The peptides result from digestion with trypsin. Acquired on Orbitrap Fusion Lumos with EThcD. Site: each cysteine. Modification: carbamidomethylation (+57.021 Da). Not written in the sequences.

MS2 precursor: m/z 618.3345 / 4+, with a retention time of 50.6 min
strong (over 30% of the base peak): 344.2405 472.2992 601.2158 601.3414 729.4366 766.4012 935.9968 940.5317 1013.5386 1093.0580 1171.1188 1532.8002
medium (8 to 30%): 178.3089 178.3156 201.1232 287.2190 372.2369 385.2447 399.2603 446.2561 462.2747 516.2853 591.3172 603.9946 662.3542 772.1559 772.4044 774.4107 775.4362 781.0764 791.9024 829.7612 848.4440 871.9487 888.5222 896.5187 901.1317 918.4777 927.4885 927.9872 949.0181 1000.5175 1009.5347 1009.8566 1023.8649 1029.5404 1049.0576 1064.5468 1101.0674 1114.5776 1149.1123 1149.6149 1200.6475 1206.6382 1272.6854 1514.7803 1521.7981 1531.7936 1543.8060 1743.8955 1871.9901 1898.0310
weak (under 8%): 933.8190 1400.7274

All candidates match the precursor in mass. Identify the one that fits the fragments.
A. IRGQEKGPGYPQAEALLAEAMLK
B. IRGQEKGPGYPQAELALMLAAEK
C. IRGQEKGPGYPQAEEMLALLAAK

Select A (IRGQEKGPGYPQAEALLAEAMLK). Count the b, y, c and z ions that match: 30 for A, 21 for B and 18 for C.

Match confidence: 99%
Annotated peaks: 287.2190 -> c2 | 344.2405 -> c3 | 446.2561 -> z4 | 462.2747 -> y4 | 472.2992 -> c4 | 591.3172 -> y5 | 601.3414 -> c5 | 662.3542 -> y6 | 729.4366 -> c6 | 766.4012 -> z14(2+) | 774.4107 -> y14(2+) | 775.4362 -> y7 | 781.0764 -> c22(3+) | 791.9024 -> b15(2+) | 848.4440 -> b16(2+) | 871.9487 -> z17(2+) | 888.5222 -> y8 | 935.9968 -> z18(2+) | 940.5317 -> c9 | 949.0181 -> c18(2+) | 1000.5175 -> z19(2+) | 1013.5386 -> c19(2+) | 1049.0576 -> c20(2+) | 1064.5468 -> z20(2+) | 1093.0580 -> z21(2+) | 1101.0674 -> y21(2+) | 1114.5776 -> c21(2+) | 1171.1188 -> c22(2+) | 1200.6475 -> c11 | 1272.6854 -> z12+1 | 1531.7936 -> z14 | 1532.8002 -> z14+1 | 1743.8955 -> z17+1 | 1871.9901 -> z18+1